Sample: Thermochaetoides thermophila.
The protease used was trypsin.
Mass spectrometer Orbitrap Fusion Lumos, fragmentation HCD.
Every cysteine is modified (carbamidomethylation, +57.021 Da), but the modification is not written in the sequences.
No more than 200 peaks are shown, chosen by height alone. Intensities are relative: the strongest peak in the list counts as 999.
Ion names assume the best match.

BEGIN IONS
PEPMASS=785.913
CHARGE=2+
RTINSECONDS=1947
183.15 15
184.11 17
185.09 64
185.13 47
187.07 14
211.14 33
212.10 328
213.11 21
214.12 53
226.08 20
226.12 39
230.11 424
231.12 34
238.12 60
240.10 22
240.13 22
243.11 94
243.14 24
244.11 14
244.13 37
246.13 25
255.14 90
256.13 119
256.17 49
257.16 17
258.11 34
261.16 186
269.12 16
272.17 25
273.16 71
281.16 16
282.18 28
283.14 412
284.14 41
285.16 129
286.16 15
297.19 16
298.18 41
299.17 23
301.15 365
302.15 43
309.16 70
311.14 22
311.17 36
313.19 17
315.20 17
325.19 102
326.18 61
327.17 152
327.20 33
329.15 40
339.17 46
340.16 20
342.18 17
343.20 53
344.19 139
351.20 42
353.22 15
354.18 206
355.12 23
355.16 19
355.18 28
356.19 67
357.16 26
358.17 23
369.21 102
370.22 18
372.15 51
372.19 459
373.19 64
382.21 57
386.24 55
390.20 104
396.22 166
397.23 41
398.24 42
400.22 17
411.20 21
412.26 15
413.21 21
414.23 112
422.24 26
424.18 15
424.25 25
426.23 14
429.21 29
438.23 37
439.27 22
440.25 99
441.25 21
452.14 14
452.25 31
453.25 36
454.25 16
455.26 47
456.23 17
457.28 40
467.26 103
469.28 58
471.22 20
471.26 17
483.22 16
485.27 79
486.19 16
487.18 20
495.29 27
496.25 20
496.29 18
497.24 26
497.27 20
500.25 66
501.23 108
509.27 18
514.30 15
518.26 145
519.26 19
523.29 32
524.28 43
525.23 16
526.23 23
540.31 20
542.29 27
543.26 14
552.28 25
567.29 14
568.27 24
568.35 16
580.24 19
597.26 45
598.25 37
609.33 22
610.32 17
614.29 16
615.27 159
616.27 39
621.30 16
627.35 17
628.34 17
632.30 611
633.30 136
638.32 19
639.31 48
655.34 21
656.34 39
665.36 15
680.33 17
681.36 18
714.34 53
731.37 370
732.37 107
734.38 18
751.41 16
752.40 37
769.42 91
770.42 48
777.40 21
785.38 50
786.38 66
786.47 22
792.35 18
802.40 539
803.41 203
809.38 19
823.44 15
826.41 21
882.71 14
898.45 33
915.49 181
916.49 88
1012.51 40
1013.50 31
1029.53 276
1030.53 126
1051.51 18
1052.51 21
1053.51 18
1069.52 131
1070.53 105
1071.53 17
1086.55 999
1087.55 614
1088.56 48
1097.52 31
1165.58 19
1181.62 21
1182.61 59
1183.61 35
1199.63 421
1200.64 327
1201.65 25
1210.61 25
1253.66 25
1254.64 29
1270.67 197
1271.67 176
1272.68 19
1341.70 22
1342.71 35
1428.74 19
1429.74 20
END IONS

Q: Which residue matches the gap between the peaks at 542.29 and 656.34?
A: Spacing 114.05 -> asparagine (N), residue mass 114.04.

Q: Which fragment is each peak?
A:
- y2 +NK, 261.16
- y3 +E, 390.20
- y4 +Q, 518.26
- y5 +N, 632.30
- y6 +V, 731.37
- y7 +A, 802.40
- y8 +L, 915.49
- y9 +N, 1029.53
- y10 +G, 1086.55
- y11 +L, 1199.63
- y12 +A, 1270.67
- y13 +A, 1341.70
- y14 +S, 1428.74
- b3 +AAS, 230.11
- b4 +A, 301.15
- b5 +A, 372.19
- b6 +L, 485.27
- b7 +G, 542.29
- b8 +N, 656.34
- b9 +L, 769.42
- b13, 1181.62
- y2-18, 243.14
- y2-17, 244.13
- y4-18, 500.25
- y4-17, 501.23
- y5-18, 614.29
- y5-17, 615.27
- y6-17, 714.34
- y8-17, 898.45
- y9-17, 1012.51
- y10-17, 1069.52
- y11-17, 1182.61
- y12-17, 1253.66
- b3-18, 212.10
- b4-18, 283.14
- b5-18, 354.18
- b6-18, 467.26
- b7-18, 524.28
- b8-18, 638.32
- b8-17, 639.31
- b9-18, 751.41
- b9-17, 752.40
- a4, 273.16
- a5, 344.19
- a6, 457.28
- a7, 514.30
- a8, 628.34
- prec-17^2, 777.40
- int(AL), 185.13
- int(VN), 214.12
- int(QE-18), 240.10
- int(NQ), 243.11
- int(AAL), 256.17
- int(QE), 258.11
- int(LGN), 285.16
- int(NLA), 299.17
- int(AALG), 313.19
- int(VNQ), 342.18
- int(SAAL), 343.20
- int(ALGN), 356.19
- int(NQE), 372.15
- int(LGNL), 398.24
- int(AVNQ), 413.21
- int(VNQE), 471.22
- int(NQEN), 486.19
- b3-18 13C, 213.11
- b3 13C, 231.12
- int(NQ) 13C, 244.11
- b4-18 13C, 284.14
- int(LGN) 13C, 286.16
- b4 13C, 302.15
- b5-18 13C, 355.18
- b5 13C, 373.19
- y4 13C, 519.26
- y5-17 13C, 616.27
- y5 13C, 633.30
- y6 13C, 732.37
- b9 13C, 770.42
- y7 13C, 803.41
- y8 13C, 916.49
- y9 13C, 1030.53
- y10-17 13C, 1070.53
- y10-17 13C2, 1071.53
- y10 13C, 1087.55
- y10 13C2, 1088.56
- y11-17 13C, 1183.61
- y11 13C, 1200.64
- y11 13C2, 1201.65
- y12 13C, 1271.67
- y12 13C2, 1272.68
- y13 13C, 1342.71
- y14 13C, 1429.74

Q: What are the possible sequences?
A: AASAALGNLAVNQENK
Estimated probability: 99%

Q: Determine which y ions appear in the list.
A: y2, y3, y4, y5, y6, y7, y8, y9, y10, y11, y12, y13 and y14.